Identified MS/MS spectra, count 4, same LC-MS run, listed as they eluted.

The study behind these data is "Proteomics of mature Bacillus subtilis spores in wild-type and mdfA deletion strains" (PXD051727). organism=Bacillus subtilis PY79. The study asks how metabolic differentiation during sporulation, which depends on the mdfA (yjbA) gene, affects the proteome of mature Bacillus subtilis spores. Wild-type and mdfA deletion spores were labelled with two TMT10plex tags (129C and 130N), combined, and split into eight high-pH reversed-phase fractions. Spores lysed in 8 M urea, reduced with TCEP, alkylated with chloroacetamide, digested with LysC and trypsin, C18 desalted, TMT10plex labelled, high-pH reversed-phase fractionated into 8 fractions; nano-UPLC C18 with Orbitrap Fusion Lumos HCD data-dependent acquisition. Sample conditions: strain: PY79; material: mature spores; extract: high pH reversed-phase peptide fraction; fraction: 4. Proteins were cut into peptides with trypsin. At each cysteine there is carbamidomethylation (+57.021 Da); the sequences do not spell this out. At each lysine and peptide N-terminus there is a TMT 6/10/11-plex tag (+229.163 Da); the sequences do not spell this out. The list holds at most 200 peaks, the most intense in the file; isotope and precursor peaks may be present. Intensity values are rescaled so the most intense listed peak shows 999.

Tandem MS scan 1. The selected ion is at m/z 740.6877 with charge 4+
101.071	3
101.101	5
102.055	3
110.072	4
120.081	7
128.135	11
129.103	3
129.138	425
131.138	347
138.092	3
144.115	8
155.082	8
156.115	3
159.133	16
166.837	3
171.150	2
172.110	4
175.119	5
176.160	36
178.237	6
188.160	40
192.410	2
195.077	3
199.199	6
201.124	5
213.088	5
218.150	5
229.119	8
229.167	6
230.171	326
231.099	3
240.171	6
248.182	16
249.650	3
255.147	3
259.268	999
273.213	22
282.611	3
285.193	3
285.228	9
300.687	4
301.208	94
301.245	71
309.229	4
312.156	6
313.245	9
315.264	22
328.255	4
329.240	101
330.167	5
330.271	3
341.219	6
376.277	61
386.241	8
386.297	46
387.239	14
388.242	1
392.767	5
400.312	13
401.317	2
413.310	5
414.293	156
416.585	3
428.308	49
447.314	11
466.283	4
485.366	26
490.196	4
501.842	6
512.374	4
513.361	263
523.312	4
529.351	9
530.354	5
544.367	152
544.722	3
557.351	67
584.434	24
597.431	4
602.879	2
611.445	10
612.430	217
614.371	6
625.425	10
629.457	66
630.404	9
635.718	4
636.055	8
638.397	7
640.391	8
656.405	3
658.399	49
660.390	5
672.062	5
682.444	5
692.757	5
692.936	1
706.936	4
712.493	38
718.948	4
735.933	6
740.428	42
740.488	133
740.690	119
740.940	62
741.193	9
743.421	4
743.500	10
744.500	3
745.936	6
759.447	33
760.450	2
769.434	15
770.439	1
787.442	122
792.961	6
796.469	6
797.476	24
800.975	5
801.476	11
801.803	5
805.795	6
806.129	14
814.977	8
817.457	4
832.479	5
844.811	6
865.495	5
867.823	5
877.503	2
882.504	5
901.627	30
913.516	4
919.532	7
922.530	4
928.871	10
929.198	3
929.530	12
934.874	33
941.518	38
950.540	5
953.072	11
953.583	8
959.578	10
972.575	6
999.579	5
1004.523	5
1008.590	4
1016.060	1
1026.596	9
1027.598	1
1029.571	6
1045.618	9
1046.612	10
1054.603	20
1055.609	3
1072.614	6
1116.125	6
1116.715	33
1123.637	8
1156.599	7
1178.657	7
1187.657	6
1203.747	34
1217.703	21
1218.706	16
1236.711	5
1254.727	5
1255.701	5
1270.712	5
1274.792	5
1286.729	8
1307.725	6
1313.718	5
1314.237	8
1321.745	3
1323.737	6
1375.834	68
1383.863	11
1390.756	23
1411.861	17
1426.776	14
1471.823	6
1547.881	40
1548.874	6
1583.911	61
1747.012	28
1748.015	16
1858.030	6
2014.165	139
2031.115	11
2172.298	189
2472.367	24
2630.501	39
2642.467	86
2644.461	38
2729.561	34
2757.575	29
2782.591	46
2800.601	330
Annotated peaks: 129.138: tag reporter, 131.138: tag reporter, 230.171: intact tag, 2172.298: y16+, 544.367: y3+, 787.442: b5+, 329.240: b1+, 301.245: a1+, 1375.834: y10+, 557.351: b3+, 376.277: y1+, 1583.911: b11+, 658.399: b4+, 428.308: b2+, 1547.881: y12+, 2630.501: y20+, 941.518: b7+, 1203.747: y8+, 1116.715: y7+, 759.447: a5+, 901.627: y4+, 797.476: PGIKGD internal, 1054.603: b8+, 1411.861: b9+, 769.434: b5-H2O+, 806.129: b18+++ isotope, 400.312: a2+, 447.314: y2+, 801.476: y18+++, 953.072: y13++, 1383.863: a9+, 128.135: tag reporter, 625.425: PGIK internal, 529.351: a3+, 630.404: a4+, 636.055: y13+++ isotope, 640.391: b4-H2O+, 312.156: VET-H2O internal, 501.842: y5++, 745.936: y11++, 1548.874: y12+ isotope, 1029.571: b17++, 735.933: precursor-H2O++++, 805.795: b18+++, 530.354: a3+ isotope, 1274.792: y9+, 330.167: VET internal, 682.444: PGIKG internal, 913.516: a7+, 635.718: y13+++, 102.055: imm(E), 1055.609: b8+ isotope, 877.503: y20+++, 760.450: a5+ isotope, 401.317: a2+ isotope, 770.439: b5-H2O+ isotope
Interpretation: VVETEPGIKGDTASGGTKPAK with an M+1 precursor (99%)

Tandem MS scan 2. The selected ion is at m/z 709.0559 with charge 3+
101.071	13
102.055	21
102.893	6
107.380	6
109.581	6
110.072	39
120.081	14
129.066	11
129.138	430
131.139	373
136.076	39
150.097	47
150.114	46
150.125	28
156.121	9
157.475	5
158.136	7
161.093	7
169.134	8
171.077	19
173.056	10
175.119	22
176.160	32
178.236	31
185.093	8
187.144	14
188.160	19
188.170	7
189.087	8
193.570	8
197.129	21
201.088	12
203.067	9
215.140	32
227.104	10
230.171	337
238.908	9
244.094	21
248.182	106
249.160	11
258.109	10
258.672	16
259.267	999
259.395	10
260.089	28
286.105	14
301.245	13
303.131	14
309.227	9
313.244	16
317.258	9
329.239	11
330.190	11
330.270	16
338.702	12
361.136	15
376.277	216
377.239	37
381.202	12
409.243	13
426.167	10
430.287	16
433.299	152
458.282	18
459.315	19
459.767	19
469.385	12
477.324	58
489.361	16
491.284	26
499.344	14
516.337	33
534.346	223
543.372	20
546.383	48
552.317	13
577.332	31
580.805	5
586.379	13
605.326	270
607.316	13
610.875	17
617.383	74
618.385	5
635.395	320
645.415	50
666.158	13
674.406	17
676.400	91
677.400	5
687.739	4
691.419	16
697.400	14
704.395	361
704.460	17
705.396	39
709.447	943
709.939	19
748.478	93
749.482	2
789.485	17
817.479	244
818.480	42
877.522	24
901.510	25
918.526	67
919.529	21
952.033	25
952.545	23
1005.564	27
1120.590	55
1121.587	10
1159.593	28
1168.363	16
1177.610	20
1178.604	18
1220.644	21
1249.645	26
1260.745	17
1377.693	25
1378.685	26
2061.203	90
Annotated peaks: 129.138: tag reporter, 131.139: tag reporter, 704.395: b4+, 230.171: intact tag, 635.395: y4+, 605.326: b3+, 817.479: b5+, 534.346: y3+, 376.277: y1+, 748.478: y5+, 676.400: a4+, 617.383: y4-H2O+, 918.526: b6+, 477.324: y2+, 1120.590: b8+, 818.480: b5+ isotope, 705.396: b4+ isotope, 377.239: b1+, 516.337: y3-H2O+, 215.140: LT internal, 577.332: a3+, 1159.593: b9-H2O+, 260.089: SN[Deamidated]G internal, 1005.564: b7+, 491.284: b2+, 1378.685: b11+ isotope, 1377.693: b11+, 901.510: b6-NH3+, 877.522: y6+, 244.094: N[Deamidated]GA internal, 197.129: LT-H2O internal, 919.529: b6+ isotope, 102.055: imm(E), 1177.610: b9+, 459.315: y2-H2O+, 171.077: TS-H2O internal, 1178.604: b9+ isotope, 789.485: a5+, 258.672: y3-H2O++, 361.136: TSN[Deamidated]G internal, 120.081: imm(F), 187.144: LT-CO internal, 101.071: GA-CO internal, 201.088: AE internal, 129.066: GA internal, 173.056: N[Deamidated]G internal, 1121.587: b8+ isotope, 258.109: GAE internal, 203.067: SN[Deamidated] internal, 189.087: TS internal, 161.093: TS-CO internal, 618.385: y4-H2O+ isotope, 677.400: a4+ isotope, 749.482: y5+ isotope
Interpretation: FNNVLTSN[Deamidated]GAEITGTK (85%)

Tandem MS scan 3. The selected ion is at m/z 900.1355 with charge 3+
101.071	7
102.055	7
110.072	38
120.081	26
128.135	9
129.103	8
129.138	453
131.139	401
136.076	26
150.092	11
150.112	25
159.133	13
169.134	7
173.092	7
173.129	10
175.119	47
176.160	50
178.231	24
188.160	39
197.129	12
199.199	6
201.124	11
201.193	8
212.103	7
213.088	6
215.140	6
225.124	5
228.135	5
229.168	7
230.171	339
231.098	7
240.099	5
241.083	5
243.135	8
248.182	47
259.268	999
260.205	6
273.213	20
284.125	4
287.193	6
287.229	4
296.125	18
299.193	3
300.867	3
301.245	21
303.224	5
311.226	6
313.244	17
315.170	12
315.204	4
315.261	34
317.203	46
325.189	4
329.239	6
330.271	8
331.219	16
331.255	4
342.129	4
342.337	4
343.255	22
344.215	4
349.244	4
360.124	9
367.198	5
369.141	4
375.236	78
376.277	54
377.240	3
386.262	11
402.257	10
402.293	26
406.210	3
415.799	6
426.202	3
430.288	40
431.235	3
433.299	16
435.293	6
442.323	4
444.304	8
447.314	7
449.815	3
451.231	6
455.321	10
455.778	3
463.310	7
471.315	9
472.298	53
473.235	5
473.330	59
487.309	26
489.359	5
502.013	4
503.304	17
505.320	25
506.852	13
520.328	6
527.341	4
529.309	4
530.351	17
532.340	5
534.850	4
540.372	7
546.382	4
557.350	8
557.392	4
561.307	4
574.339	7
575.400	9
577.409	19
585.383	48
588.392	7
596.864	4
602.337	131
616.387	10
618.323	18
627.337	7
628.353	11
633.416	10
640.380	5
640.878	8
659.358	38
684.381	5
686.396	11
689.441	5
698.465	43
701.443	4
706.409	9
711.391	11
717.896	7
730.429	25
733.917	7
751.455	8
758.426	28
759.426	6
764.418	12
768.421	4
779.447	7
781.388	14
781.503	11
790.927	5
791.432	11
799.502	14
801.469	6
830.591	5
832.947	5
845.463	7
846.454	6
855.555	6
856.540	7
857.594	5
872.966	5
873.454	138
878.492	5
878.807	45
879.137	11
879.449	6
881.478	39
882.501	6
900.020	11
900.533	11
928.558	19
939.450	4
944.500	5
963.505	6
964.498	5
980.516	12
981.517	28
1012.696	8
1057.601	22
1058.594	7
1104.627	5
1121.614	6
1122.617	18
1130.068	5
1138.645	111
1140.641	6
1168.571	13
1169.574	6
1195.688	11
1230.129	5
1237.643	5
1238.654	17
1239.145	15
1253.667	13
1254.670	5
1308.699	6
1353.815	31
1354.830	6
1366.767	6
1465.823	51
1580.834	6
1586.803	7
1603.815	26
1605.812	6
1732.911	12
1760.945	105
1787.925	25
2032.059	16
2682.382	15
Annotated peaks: 129.138: tag reporter, 131.139: tag reporter, 230.171: intact tag, 873.454: b7+, 602.337: b4+, 1138.645: y8+, 1760.945: y14-CH4SO+, 375.236: y3+, 1465.823: y11+, 175.119: y1+, 317.203: b1+, 430.288: b2+, 659.358: b5+, 758.426: b6+, 487.309: b3+, 136.076: imm(Y), 402.293: a2+, 730.429: a6+, 618.323: y6+, 1122.617: y8-NH3+ isotope, 2032.059: y17-CH4SO+, 781.388: y7+, 1253.667: y9+, 1168.571: b10-CH4SO+, 791.432: y12++ isotope, 360.124: DPM[Oxidation] internal, 128.135: tag reporter, 574.339: a4+, 845.463: a7+, 627.337: y9++, 1121.614: y8-NH3+, 1169.574: b10-CH4SO+ isotope, 1366.767: y10+, 759.426: b6+ isotope, 473.235: y4-NH3+, 1254.670: y9+ isotope, 790.927: y12++, 561.307: y5+
Interpretation: SLGN[Deamidated]GVDPM[Oxidation]DVIDKYGADSLR with an M+1 precursor (90%)

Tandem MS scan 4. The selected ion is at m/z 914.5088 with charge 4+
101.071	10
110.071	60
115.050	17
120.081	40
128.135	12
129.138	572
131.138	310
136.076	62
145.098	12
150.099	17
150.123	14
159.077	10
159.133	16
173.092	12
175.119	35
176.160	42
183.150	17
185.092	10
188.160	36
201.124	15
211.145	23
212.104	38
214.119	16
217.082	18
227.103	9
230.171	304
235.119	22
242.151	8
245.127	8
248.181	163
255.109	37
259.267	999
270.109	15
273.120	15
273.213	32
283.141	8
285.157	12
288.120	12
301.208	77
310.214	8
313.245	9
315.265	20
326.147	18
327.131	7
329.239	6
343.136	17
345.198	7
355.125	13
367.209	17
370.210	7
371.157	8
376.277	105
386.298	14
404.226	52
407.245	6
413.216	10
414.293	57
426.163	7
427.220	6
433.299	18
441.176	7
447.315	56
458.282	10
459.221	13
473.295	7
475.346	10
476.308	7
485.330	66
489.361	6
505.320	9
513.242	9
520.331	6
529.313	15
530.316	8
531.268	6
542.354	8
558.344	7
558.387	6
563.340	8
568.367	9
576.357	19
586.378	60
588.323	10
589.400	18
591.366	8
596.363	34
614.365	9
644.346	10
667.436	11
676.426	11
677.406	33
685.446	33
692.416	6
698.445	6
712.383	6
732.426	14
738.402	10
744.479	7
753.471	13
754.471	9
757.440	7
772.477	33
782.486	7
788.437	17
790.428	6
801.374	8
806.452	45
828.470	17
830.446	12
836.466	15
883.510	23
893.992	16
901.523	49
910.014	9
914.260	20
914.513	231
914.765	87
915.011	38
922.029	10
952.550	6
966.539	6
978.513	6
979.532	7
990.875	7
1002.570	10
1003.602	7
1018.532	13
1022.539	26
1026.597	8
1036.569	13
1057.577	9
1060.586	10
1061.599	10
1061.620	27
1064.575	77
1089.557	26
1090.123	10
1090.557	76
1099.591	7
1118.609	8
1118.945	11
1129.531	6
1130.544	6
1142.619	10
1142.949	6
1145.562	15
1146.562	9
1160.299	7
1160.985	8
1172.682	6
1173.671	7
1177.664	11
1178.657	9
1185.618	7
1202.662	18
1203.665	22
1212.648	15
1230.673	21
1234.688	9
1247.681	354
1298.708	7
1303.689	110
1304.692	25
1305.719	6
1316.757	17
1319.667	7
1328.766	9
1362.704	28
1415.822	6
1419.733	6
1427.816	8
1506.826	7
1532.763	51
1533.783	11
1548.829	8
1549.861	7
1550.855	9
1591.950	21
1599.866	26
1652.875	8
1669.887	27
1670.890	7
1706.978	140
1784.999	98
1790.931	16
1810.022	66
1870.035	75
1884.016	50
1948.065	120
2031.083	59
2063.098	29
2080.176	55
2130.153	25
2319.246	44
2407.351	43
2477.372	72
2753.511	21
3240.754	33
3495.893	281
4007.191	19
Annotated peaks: 129.138: tag reporter, 1247.681: y9+, 131.138: tag reporter, 230.171: intact tag, 914.513: precursor++++ isotope, 1706.978: b12+, 1948.065: y15+, 376.277: y1+, 1784.999: y14+, 914.765: precursor++++ 2nd isotope, 301.208: b1+, 1870.035: b13+, 2477.372: y18+, 485.330: b3+, 136.076: imm(Y), 586.378: b4+, 414.293: b2+, 447.315: y2+, 2080.176: b15+, 901.523: b7+, 806.452: y5+, 2407.351: b18+, 915.011: precursor++++ 3rd isotope, 3240.754: y25+, 677.406: y4+, 772.477: b6+, 685.446: b5+, 273.213: a1+, 2063.098: y16+, 1362.704: y10+, 1061.620: y7+, 883.510: b7-H2O+, 2753.511: y20+, 1591.950: b11+, 914.260: precursor++++, 576.357: y3+, 788.437: y5-H2O+, 386.298: a2+, 128.135: tag reporter, 667.436: b5-H2O+, 1177.664: b9+, 1118.945: y26+++ isotope, 1090.123: b16++, 738.402: y11++, 568.367: b4-H2O+, 910.014: precursor-NH3++++, 1234.688: b10+, 1178.657: b9+ isotope, 530.316: GKD internal, 1118.609: y26+++, 310.214: PLV internal, 744.479: a6+, 558.344: y3-H2O+, 558.387: a4+
Interpretation: ALATVSEYLGKDYPLVIN[Deamidated]GERVETEAK with an M+1 precursor (90%)